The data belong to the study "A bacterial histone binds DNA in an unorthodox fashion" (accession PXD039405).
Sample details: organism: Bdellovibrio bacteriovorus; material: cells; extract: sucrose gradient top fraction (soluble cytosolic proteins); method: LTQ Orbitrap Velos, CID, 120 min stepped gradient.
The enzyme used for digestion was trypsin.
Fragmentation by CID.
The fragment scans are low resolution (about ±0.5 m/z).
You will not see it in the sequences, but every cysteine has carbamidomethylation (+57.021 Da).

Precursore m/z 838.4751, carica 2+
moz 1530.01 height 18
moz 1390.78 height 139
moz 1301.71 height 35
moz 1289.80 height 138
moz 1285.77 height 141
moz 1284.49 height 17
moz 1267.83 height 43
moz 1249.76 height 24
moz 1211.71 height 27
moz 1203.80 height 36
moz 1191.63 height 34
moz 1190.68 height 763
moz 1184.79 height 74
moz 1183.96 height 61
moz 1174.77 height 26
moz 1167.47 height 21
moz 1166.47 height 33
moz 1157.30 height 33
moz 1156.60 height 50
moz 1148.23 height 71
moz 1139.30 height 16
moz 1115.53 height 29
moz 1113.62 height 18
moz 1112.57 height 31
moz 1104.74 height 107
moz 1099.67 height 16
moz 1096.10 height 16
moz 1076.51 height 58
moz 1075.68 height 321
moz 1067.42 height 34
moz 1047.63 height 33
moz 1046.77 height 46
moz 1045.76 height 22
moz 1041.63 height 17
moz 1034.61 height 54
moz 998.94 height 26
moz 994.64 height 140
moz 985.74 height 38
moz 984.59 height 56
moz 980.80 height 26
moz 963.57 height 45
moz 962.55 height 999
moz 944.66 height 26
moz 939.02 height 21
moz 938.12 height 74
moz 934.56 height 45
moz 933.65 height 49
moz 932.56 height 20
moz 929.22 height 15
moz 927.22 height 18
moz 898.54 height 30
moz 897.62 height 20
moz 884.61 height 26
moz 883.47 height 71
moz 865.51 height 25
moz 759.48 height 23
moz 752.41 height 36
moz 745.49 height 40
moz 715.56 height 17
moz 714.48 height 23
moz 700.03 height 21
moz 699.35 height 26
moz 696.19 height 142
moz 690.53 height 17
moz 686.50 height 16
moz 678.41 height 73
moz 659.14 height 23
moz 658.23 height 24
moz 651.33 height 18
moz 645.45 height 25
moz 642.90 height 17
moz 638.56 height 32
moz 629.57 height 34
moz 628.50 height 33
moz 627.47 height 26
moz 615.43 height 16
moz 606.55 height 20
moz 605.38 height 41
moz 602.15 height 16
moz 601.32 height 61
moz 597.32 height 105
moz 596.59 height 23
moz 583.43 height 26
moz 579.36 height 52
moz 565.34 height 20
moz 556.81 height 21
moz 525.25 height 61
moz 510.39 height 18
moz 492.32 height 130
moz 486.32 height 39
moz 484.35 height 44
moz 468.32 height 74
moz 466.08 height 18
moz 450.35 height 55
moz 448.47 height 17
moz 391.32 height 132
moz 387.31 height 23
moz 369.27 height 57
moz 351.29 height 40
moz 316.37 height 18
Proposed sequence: VSVTVDLPLM(+15.99)LTPFK
Match confidence: 99%
PTMs: oxidation on M10; Formula: C78H130N16O22S; Monoisotopic mass: 1674.9266 Da; Precursor mass error: +5.4 ppm; Matched intensity: 60%; Cleavages seen: 11 of 14; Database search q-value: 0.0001
Explained peaks:
369.27	b4-H2O
387.31	b4
391.32	y3
468.32	b5-H2O
486.32	b5
492.32	y4
583.43	b6-H2O
601.32	b6
602.15	b6 13C
605.38	y5
606.55	y5 13C
645.45	y11++
696.19	y12++
714.48	b7
745.49	y13++
752.41	y6
865.51	y7
944.66	y8-H2O
962.55	y8
963.57	y8 13C
1075.68	y9
1076.51	y9 13C
1184.79	b11
1190.68	y10
1191.63	y10 13C
1267.83	b12-H2O
1285.77	b12
1289.80	y11
1390.78	y12